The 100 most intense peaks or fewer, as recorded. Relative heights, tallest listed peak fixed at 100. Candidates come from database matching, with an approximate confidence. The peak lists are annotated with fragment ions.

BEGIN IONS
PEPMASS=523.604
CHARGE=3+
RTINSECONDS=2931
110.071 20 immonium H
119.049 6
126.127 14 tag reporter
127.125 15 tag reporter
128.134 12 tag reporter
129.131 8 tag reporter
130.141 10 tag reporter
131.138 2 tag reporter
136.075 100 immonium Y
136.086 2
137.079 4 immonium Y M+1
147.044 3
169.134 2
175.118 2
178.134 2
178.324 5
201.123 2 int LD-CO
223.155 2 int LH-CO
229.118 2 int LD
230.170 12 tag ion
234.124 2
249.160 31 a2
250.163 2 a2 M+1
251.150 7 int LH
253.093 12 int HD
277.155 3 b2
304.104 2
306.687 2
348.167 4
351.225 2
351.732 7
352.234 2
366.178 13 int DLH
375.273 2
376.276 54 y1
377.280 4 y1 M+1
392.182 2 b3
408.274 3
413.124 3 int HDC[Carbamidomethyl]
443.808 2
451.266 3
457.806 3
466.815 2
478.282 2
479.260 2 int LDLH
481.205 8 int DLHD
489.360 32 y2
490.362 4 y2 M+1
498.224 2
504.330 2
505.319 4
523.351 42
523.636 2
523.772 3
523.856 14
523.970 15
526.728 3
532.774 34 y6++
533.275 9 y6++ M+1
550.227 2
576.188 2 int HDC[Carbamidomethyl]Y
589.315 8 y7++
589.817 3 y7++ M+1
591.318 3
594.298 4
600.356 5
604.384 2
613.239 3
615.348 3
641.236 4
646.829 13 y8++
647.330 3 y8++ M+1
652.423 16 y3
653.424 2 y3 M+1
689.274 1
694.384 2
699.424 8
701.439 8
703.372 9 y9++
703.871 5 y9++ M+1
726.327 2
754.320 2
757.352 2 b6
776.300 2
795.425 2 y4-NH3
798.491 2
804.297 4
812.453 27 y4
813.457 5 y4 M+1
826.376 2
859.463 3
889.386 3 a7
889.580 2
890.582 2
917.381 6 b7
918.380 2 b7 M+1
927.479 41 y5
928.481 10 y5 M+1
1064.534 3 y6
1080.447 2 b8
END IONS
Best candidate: YLDLHDC[Carbamidomethyl]YLK[TMT6plex]
How sure: 0.99
Modified residues: carbamidomethylation on C7 and a TMT 6/10/11-plex tag on K10; Formula: C69[13C]4H110N15[15N]O20S; Calculated mass: 1567.7908 Da; Intensity explained: 73%; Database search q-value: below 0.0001; Source protein: Splicing factor 3A subunit 3 (SF3A3, Q12874); Residues: 139-148; Species: Homo sapiens; Stretches of unproven order: none

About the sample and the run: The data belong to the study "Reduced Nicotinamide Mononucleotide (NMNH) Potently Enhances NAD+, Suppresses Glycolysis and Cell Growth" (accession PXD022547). Origin (species): Homo sapiens. Recorded for this sample: material: cultured cells. Proteolytic enzyme: trypsin. MS2 spectra: HCD, acquired on Orbitrap Fusion Lumos.